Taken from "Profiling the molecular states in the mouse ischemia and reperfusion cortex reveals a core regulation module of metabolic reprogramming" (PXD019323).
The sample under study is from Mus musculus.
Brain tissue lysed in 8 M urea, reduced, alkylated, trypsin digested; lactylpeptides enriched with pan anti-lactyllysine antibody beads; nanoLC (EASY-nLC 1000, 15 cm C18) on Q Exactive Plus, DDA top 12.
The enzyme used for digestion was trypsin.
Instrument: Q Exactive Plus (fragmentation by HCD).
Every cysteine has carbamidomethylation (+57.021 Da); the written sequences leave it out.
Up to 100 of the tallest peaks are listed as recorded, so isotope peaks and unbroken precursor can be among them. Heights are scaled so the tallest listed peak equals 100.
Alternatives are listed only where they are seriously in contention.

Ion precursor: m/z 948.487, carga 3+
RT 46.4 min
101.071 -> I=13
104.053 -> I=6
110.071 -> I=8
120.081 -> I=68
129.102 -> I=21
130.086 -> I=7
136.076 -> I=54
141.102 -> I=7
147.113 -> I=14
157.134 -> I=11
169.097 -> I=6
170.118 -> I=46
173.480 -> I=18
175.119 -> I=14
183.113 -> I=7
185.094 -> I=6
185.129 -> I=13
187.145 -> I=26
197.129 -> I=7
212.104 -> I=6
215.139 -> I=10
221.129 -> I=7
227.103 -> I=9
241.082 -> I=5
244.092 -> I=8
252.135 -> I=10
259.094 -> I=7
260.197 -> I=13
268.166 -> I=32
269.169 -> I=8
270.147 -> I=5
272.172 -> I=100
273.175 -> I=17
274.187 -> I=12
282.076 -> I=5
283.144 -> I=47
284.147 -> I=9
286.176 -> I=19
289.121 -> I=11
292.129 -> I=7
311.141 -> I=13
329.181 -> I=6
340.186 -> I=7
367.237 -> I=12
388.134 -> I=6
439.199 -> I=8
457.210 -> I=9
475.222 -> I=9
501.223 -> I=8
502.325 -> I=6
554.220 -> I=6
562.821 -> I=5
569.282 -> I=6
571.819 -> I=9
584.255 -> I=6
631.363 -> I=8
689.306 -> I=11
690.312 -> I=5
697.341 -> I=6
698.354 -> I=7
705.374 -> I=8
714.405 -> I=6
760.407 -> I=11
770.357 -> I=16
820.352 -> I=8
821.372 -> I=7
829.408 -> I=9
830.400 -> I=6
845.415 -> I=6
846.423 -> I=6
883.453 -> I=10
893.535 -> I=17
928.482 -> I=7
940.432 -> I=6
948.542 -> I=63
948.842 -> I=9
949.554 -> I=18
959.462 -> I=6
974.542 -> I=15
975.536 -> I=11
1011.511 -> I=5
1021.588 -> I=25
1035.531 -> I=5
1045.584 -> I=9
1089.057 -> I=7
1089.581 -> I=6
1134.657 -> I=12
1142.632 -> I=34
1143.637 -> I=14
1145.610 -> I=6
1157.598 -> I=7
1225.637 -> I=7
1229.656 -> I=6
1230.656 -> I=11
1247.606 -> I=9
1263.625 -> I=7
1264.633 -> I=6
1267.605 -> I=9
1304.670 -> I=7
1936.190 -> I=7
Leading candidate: FYQDLK(+86.04)DRDVTFSPATIEEELIK
Certainty: high, 90%
Molecular formula: C129H199N29O43 | Calculated mass: 2842.4277 Da | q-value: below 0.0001
Labelled peaks: 101.071 [imm. Q], 120.081 [imm. F], 129.102 [y1-H2O], 130.086 [y1-NH3], 136.076 [imm. Y], 147.113 [y1], 187.145 [y3++], 252.135 [internal PAT-H2O], 260.197 [y2], 268.166 [internal ATI-H2O], 269.169 [internal ATI-H2O 13C], 270.147 [internal PAT], 283.144 [a2], 284.147 [a2 13C], 286.176 [internal ATI], 311.141 [b2], 388.134 [internal EEE], 439.199 [b3], 501.223 [internal IEEE], 502.325 [y4], 554.220 [b4], 562.821 [y10-H2O++], 571.819 [y10++], 631.363 [y5], 760.407 [y6], 974.542 [y8], 1045.584 [y9], 1089.057 [y18++], 1142.632 [y10], 1143.637 [y10 13C], 1145.610 [y19++], 1229.656 [y11], 1267.605 [b9]